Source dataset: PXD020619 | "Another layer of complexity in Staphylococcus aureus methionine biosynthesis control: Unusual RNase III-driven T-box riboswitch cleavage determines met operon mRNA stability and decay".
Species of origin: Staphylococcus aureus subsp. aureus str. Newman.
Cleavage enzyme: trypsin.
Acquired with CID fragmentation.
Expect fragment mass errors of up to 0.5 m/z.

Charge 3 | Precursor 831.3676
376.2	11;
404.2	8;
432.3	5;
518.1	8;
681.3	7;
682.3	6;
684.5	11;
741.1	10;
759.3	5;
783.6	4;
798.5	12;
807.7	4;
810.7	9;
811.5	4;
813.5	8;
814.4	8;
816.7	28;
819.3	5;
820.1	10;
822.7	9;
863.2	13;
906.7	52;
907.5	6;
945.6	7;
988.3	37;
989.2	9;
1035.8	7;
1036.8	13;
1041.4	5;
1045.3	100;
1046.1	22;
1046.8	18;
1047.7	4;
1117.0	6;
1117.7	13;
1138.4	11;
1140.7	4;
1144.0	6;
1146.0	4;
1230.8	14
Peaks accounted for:
y3 +C[+57.0215]PR 432.3
y6 +THL 783.6
y9 +DEL 1140.7
y12^2 +GAV 684.5
y13^2 +L 741.1
y14^2 +D 798.5
y15^2 +E 863.2
y16^2 +S 906.7
y17^2 +Y 988.3
y18^2 +N 1045.3
y19^2 +W 1138.4
y19^3 759.3
b2 +[+57.0215]-C[+57.0215]W 404.2
b3 +N 518.1
b4 +Y 681.3
a2 376.2
What it could be:
#1 [+57.0215]-C[+57.0215]WNYSEDLGAVDELTHLC[+57.0215]PR	0.85
#2 another sequence or form	0.15
Modifications: carbamidomethylation on the N-terminus, carbamidomethylation on C1 and carbamidomethylation on C18
Chemical formula: C106H158N30O36S2
Theoretical neutral mass: 2491.0896 Da
Error: -3.5 ppm
Share of listed intensity explained: 57%
Cleavages seen: 11 of 19
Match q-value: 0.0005
Protein: Isoleucine--tRNA ligase (ileS, A6QG93)
Protein positions: 889-908
Taxon: Staphylococcus aureus
Residues the ladder does not order: G9-V11, D12-L14, T15-L17, C18-R20